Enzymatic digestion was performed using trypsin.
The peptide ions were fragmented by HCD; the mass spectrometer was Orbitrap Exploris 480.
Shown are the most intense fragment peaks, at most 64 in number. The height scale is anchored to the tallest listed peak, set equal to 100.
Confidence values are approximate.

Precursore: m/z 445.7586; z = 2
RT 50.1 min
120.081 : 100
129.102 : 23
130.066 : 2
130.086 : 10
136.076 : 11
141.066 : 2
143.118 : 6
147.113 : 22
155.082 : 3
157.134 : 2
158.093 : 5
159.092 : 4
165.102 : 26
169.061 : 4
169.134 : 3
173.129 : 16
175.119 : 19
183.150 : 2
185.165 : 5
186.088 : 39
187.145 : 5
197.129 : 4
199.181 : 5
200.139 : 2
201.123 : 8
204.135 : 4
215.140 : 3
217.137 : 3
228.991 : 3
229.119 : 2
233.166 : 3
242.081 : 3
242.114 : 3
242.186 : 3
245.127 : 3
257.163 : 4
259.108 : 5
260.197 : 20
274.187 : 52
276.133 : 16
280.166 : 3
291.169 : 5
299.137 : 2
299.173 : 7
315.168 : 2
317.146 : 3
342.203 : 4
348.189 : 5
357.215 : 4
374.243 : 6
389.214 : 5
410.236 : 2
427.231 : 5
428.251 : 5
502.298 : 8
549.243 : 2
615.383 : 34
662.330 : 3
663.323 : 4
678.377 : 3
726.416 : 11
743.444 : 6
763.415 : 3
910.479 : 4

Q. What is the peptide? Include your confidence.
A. FQLLDVR
Match probability: 0.99

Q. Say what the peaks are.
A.
immonium F	120.081
y2	274.187
y5	615.383
y1	175.119
b2	276.133
y6-NH3	726.416
b4	502.298
internal LD-CO	201.123
y6	743.444
b2-NH3	259.108
b3	389.214
y1-NH3	158.093
internal LLD	342.203
y2-NH3	257.163
internal LD	229.119

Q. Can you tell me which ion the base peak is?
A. The signal at m/z 120.081 corresponds to immonium F, namely the immonium ion of phenylalanine.

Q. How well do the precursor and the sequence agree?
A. We calculate m/z 445.7584, so the error is +0.6 ppm.

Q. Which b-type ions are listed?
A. b2, b3 and b4.

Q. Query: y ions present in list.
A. y1, y2, y5 and y6.